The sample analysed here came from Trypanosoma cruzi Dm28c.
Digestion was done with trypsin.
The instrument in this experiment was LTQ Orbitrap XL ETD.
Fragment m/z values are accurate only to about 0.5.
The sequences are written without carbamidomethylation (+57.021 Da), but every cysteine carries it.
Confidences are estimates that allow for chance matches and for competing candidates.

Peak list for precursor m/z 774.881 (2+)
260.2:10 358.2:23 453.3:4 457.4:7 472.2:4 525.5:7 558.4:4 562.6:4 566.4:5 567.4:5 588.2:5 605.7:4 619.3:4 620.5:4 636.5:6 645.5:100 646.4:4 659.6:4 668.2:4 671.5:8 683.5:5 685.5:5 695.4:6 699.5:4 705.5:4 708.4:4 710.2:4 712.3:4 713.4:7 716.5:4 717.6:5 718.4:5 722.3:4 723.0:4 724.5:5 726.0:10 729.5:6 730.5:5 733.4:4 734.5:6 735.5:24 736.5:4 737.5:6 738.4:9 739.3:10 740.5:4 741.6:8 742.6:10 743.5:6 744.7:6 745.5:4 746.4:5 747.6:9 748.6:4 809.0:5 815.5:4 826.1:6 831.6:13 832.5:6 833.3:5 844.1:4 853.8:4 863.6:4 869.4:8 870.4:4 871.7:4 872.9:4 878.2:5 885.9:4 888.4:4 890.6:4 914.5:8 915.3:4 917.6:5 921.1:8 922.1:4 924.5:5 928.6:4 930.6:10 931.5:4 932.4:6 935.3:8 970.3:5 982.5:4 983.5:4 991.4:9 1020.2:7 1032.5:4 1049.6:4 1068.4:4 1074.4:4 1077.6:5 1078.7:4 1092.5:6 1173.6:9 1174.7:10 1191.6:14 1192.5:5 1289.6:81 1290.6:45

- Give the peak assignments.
  260.2 = b2, 358.2 = y3, 457.4 = y4, 472.2 = b4, 558.4 = y5, 619.3 = b5, 645.5 = y11++, 671.5 = y6, 718.4 = b6, 831.6 = y7, 832.5 = y7 M+1, 930.6 = y8, 931.5 = y8 M+1, 991.4 = b8, 1074.4 = b9-H2O, 1077.6 = y9, 1078.7 = y9 M+1, 1092.5 = b9, 1173.6 = b10-H2O, 1174.7 = y10-H2O, 1191.6 = b10, 1289.6 = y11, 1290.6 = y11 M+1

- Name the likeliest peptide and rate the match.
  MQPDFVCLTVPNK, secure

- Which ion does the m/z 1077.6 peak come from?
  Ion: y9. m/z: 1077.6. Corresponds to the last 9 residues (FVCLTVPNK), charge 1+.

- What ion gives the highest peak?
  What appears at m/z 645.5 is y11++, namely the last 11 residues (PDFVCLTVPNK), charge 2+.

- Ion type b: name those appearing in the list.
  b2, b4, b5, b6, b8, b9 and b10.